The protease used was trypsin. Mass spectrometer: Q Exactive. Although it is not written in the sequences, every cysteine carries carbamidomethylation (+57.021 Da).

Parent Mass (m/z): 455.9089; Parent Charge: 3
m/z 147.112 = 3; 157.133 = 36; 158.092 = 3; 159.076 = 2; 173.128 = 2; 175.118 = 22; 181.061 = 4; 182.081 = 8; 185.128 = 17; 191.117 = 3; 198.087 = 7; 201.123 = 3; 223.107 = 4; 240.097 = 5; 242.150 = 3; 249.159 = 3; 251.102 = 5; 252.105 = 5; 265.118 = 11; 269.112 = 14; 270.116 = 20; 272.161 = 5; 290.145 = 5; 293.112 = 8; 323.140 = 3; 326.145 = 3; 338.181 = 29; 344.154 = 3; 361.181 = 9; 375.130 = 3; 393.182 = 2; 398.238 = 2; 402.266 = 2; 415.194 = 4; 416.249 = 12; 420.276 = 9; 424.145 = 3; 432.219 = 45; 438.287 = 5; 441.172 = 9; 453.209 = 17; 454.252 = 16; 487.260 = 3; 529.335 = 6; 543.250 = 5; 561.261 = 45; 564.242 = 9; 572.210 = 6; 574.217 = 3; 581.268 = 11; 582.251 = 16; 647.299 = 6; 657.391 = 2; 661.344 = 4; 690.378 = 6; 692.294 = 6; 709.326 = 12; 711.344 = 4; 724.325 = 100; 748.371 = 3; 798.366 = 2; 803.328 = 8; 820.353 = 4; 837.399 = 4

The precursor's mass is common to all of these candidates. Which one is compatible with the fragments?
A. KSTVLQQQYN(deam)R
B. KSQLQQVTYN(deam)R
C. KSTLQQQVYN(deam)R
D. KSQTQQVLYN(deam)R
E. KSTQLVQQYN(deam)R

A: KSTVLQQQYN(deam)R. Series b and y, matched ions: 8 for A, 3 for B, 3 for C, 3 for D and 6 for E.

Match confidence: confident, 99%
Assigned peaks:
| m/z | ion |
|---|---|
| 158.092 | y1-NH3+ |
| 175.118 | y1+ |
| 290.145 | y2+ |
| 398.238 | b4-H2O+ |
| 416.249 | b4+ |
| 453.209 | y3+ |
| 529.335 | b5+ |
| 564.242 | y4-NH3+ |
| 581.268 | y4+ |
| 657.391 | b6+ |
| 692.294 | y5-NH3+ |
| 709.326 | y5+ |
| 820.353 | y6-NH3+ |